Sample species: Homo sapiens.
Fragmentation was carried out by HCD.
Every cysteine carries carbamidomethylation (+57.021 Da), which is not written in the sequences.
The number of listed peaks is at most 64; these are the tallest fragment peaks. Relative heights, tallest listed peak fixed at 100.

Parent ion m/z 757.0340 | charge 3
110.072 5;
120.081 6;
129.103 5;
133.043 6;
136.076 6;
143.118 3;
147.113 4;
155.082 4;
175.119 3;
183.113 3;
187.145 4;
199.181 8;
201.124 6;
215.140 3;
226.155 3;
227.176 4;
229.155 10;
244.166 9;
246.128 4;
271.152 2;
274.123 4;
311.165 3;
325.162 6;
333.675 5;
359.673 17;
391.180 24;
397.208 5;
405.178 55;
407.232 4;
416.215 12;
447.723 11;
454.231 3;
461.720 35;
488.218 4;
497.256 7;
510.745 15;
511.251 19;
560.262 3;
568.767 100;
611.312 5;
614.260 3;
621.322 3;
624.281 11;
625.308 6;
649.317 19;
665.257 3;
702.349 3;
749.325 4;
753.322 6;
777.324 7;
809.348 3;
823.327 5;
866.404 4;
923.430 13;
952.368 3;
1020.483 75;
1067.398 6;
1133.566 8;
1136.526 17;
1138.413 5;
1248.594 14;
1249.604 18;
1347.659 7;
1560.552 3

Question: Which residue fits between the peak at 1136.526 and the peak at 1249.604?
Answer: The residue matching the gap of 113.078 is leucine or isoleucine (L/I), residue mass 113.084.

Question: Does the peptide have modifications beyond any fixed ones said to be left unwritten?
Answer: No modification to report.

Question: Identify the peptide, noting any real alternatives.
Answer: RNPSGHCLVDLPGLEGCYPK
Confidence: high

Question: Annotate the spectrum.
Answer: 147.11 y1, 244.17 y2, 407.23 y3, 624.28 y5, 753.32 y6, 866.40 y7, 923.43 y8, 1020.48 y9, 510.75 y9++, 1133.57 y10, 1248.59 y11, 1347.66 y12, 271.15 b2, 649.32 b6, 325.16 b6++, 809.35 b7, 405.18 b7++, 461.72 b8++, 511.25 b9++, 1136.53 b10, 568.77 b10++, 1249.60 b11, 625.31 b11++, 702.35 b13++, 129.10 y1-H2O, 226.16 y2-H2O, 621.32 a6, 155.08 PG internal, 246.13 CL-CO internal, 274.12 CL internal, 397.21 PGLE internal, 454.23 PGLEG internal, 488.22 CLVD internal, 614.26 PGLEGC internal, 110.07 Imm-H, 133.04 Imm-C(cam), 136.08 Imm-Y